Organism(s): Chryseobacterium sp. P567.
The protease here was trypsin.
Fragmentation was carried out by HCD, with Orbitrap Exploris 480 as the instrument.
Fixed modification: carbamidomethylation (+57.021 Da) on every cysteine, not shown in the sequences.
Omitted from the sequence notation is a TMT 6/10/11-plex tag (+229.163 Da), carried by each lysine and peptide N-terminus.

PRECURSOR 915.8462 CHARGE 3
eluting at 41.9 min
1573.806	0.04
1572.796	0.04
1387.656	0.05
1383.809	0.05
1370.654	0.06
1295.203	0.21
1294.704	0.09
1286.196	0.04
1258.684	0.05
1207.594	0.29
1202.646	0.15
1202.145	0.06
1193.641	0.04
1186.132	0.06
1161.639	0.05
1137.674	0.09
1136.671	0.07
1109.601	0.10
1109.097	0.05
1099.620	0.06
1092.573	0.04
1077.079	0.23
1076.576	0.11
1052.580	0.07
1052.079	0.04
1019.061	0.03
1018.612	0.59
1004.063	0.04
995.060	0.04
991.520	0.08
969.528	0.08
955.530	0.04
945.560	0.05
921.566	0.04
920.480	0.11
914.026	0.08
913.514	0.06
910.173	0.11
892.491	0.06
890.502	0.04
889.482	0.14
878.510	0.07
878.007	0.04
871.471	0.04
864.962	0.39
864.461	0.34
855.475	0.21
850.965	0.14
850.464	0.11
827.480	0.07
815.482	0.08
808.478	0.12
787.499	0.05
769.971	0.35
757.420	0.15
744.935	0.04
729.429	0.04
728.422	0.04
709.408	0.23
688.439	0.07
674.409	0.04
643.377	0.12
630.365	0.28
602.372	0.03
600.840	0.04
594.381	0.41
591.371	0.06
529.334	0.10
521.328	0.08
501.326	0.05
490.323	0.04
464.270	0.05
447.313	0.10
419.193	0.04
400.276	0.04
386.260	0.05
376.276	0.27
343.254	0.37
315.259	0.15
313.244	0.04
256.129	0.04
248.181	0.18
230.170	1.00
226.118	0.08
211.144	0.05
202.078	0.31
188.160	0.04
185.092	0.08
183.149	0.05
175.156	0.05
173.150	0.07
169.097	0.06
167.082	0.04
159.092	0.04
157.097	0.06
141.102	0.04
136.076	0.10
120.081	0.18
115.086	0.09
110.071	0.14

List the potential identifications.
LWNNYATDYKPLVDFAK - confident, 99%

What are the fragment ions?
{"imm(F)": 120.081, "imm(Y)": 136.076, "imm(W)": 159.092, "PL-28 internal": 183.149, "PL internal": 211.144, "intact tag": 230.170, "a1": 315.259, "b1": 343.254, "y1": 376.276, "y2": 447.313, "YK internal": 521.328, "b2": 529.334, "y3": 594.381, "b3": 643.377, "y8^2+": 688.439, "y4": 709.408, "a4": 729.429, "b4": 757.420, "y9^2+": 769.971, "y5": 808.478, "y10^2+": 827.480, "b10^2+": 864.461, "b10^2+ isotope": 864.962, "y11^2+": 878.007, "y11^2+ isotope": 878.510, "a5": 892.491, "prec-17^3+": 910.173, "b5": 920.480, "y6": 921.566, "b12^2+": 969.528, "b6": 991.520, "y13^2+": 995.060, "y7": 1018.612, "b13^2+": 1019.061, "y14^2+": 1052.079, "y14^2+ isotope": 1052.580, "b14^2+": 1076.576, "b14^2+ isotope": 1077.079, "b7": 1092.573, "y15^2+": 1109.097, "y15^2+ isotope": 1109.601, "y16^2+": 1202.145, "y16^2+ isotope": 1202.646, "b8": 1207.594, "b9": 1370.654}

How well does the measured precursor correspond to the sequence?
Calculated m/z 915.8455 implies an error of +0.8 ppm.

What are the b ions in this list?
b1, b2, b3, b4, b5, b6, b7, b8, b9, b10, b12, b13 and b14.

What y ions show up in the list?
y1, y2, y3, y4, y5, y6, y7, y8, y9, y10, y11, y13, y14, y15 and y16.